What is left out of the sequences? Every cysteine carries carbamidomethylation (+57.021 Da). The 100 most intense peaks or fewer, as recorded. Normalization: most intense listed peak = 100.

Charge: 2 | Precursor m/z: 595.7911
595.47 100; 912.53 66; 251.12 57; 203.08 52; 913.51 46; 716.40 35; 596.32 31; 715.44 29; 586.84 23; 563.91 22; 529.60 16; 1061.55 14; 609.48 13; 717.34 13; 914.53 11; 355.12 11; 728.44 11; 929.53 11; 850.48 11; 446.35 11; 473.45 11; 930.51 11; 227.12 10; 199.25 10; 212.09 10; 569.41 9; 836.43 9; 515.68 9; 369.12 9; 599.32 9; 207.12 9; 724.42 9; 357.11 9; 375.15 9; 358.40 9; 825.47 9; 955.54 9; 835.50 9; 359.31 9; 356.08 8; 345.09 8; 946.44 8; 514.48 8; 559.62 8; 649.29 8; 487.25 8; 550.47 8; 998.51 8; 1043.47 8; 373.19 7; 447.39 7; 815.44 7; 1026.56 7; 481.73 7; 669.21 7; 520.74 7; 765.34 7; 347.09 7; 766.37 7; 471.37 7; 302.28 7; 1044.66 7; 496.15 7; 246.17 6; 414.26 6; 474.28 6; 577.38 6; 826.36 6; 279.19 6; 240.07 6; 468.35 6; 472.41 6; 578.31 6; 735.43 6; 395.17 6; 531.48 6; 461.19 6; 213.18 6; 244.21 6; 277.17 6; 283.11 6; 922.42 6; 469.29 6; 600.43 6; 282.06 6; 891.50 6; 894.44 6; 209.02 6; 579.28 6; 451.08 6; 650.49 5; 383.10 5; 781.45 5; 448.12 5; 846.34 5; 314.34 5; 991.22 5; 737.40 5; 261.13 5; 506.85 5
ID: FMSTDYSLVK
Confidence in the match: very high
Alternatives: none in contention
Elemental formula: C54H83N11O17S
Monoisotopic mass: 1189.5689 Da
Explained intensity: 22%
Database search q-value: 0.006
Annotated peaks:
| m/z | ion |
|---|---|
| 246.17 | y2 |
| 251.12 | a2 |
| 261.13 | b2-H2O |
| 279.19 | b2 |
| 446.35 | y4 |
| 586.84 | parent-H2O²⁺ |
| 609.48 | y5 |
| 724.42 | y6 |
| 825.47 | y7 |
| 912.53 | y8 |
| 913.51 | y8 13C |
| 1043.47 | y9 |

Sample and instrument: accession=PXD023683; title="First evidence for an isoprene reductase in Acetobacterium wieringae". Conditions of this sample: organism: enrichment culture (Acetobacterium wieringae and Comamonas sp.); material: cells; medium: H2/bicarbonate minimal medium; treatment: isoprene; time: 10 days. Digestion protease: trypsin. The measurements used Orbitrap Fusion Lumos as the mass spectrometer and HCD for fragmentation. The fragment scans are low resolution (about ±0.5 m/z).